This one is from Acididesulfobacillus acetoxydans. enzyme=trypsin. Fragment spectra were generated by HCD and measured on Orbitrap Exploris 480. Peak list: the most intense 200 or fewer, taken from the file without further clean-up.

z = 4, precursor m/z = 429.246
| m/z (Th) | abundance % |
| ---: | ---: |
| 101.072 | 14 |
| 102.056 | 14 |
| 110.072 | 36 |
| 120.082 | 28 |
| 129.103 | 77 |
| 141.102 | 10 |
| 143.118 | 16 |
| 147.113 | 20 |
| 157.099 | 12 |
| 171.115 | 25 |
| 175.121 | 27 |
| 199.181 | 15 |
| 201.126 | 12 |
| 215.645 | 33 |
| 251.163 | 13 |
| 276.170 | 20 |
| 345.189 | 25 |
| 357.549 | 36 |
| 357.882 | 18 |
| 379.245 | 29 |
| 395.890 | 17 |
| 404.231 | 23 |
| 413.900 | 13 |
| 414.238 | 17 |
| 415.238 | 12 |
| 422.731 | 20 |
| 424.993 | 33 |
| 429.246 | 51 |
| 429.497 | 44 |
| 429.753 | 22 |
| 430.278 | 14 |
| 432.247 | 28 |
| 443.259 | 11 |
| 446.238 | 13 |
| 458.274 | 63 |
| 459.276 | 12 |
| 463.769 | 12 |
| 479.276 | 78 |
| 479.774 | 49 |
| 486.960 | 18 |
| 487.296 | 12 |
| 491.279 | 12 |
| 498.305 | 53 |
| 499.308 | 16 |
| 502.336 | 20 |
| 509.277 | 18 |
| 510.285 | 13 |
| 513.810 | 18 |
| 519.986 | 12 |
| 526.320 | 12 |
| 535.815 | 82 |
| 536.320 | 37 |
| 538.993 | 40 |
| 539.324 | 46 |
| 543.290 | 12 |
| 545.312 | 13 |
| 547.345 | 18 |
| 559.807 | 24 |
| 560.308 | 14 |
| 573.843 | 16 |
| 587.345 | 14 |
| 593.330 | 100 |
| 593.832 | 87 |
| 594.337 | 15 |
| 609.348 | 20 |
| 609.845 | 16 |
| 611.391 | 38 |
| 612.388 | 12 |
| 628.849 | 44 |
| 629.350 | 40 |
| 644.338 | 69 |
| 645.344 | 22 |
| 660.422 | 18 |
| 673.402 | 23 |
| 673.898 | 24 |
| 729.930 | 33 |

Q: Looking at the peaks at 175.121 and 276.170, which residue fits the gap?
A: The difference is 101.049, which corresponds to threonine (T), residue mass 101.048.

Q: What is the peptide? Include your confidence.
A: SRTLADLIRFHQTR (0.99)

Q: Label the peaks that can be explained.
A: 175.121 (y1), 276.170 (y2), 404.231 (y3), 422.731 (y6++), 479.276 (y7++), 535.815 (y8++), 357.549 (y8+++), 593.330 (y9++), 395.890 (y9+++), 628.849 (y10++), 345.189 (b3), 458.274 (b4), 644.338 (b6), 513.810 (b9++), 587.345 (b10++), 430.278 (a4), 424.993 (prec-NH3++++), 429.246 (prec++++), 498.305 (internal DLIR), 101.072 (imm. Q), 110.072 (imm. H), 120.082 (imm. F), 357.882 (y8+++ isotope), 429.497 (prec++++ isotope), 459.276 (b4 isotope), 479.774 (y7++ isotope), 499.308 (internal DLIR isotope), 536.320 (y8++ isotope), 593.832 (y9++ isotope), 594.337 (y9++ 2nd isotope), 629.350 (y10++ isotope), 645.344 (b6 isotope)

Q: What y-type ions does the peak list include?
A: y1, y2, y3, y6, y7, y8, y9 and y10.